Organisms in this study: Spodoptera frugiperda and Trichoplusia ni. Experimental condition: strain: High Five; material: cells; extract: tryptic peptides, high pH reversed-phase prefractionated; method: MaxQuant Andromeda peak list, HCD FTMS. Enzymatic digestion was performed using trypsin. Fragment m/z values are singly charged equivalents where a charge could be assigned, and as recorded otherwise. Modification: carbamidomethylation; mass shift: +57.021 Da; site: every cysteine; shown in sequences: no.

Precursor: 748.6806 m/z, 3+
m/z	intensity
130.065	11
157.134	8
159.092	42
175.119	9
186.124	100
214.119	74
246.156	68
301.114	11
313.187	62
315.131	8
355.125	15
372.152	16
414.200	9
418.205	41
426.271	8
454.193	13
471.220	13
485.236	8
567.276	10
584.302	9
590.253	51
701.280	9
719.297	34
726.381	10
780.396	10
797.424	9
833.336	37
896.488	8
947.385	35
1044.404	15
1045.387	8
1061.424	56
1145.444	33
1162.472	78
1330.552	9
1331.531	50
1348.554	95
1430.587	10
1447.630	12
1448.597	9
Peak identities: y(1) 175.119, y(2) 246.156, y(4) 418.205, y(6) 590.253, y(7) 719.297, y(8) 833.336, y(9) 947.385, y(10) 1061.424, y(11) 1162.472, y(12) 1348.554, y(13) 1447.630, b(2) 214.119, b(3) 313.187, b(4) 426.271, b(7) 726.381, b(8) 797.424, b(9) 896.488, y(7)-18 701.280, y(10)-17 1044.404, y(11)-17 1145.444, y(12)-18 1330.552, y(12)-17 1331.531, y(13)-17 1430.587, b(8)-17 780.396, a(2) 186.124, int. GNE 301.114, int. NEA 315.131, int. GNEA 372.152, int. IGNE 414.200, W immonium 159.092
Candidate: NVVIGNEAVWTNNNEGDGDAR (99%)
Modified residues: none | Molecular formula: C92H142N30O36 | Calculated monoisotopic mass: 2243.0203 Da | Precursor mass error: -0.1 ppm | Matched intensity: 91% | Backbone bonds with an ion: 15 of 20 | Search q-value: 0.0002 | Protein: Secernin-3 (LOC113495543, A0A7E5VP53) | Species: Trichoplusia ni | Measured neutral mass: 2243.020 Da